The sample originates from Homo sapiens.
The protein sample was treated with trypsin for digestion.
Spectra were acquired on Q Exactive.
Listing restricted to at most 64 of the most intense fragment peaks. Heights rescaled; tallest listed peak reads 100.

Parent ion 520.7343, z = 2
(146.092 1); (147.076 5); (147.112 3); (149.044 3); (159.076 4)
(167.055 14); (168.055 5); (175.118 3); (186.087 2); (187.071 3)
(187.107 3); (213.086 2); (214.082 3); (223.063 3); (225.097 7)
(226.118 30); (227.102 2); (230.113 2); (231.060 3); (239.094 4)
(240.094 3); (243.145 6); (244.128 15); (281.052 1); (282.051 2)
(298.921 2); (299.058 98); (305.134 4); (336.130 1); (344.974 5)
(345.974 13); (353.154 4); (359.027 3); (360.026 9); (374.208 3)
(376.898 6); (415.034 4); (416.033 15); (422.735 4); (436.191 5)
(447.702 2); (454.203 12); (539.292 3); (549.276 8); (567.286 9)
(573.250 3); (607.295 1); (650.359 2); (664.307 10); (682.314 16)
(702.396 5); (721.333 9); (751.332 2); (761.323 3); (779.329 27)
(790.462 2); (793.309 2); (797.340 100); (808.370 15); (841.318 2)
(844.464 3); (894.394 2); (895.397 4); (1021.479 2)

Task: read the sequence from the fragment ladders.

Neutral precursor mass: 1039.454 Da, from m/z 520.7343 at charge 2+.

Take a proton (1.007) as the start and read the b series from the N-terminus:
b2 225.097: +224.090 = maybe H + S; order not shown
b3 353.154: +128.057 = Q
b4 454.203: +101.049 = T
b5 567.286: +113.083 = L/I
b6 682.314: +115.028 = D
b7 797.340: +115.026 = D
b8 894.394: +97.054 = P
Final b -> MH+ less water: 128.06 = Q

Result: <gap 224.090>QTLDDPQ, incomplete where a mass is shown. L = Leu or Ile.

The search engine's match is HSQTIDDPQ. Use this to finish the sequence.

Gap 224.090 -> HS (224.091)
Calculated mass 1039.457 Da; observed 1039.454 Da.

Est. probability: 99%
Peak assignments:
mz,ion
147.076,y1
213.086,internal-DP
225.097,b2
226.118,y2-H2O
227.102,y2-NH3
230.113,internal-QT
231.060,internal-DD
244.128,y2
336.130,b3-NH3
353.154,b3
436.191,b4-H2O
447.702,b8(2+)
454.203,b4
539.292,a5
549.276,b5-H2O
567.286,b5
664.307,b6-H2O
682.314,b6
779.329,b7-H2O
797.340,b7
894.394,b8